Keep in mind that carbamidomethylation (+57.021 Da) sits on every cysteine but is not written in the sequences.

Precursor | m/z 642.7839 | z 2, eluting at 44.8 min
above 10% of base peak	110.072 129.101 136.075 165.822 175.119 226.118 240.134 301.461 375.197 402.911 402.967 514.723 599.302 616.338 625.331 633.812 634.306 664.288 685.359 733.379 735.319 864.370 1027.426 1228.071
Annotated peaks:
mz,ion
175.119,y1 +R
664.288,y5
864.370,y7 +EA
1027.426,y8 +Y
735.319,b7
240.134,b3-H2O
136.075,immonium Y
Match: GSLYEANTCNR
Confidence: very high, 99%
Molecular formula: C51H81N17O20S | Precursor mass error: -2.5 ppm | Intensity explained: 38% | Cleavages seen: 5 of 10 | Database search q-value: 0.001 | Order taken from the database: G1-L3, E5-A6, T8-N10

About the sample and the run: The specimen is from Sus scrofa domesticus. Protease used: trypsin. Tandem mass spectra were obtained on Q Exactive HF by means of HCD fragmentation.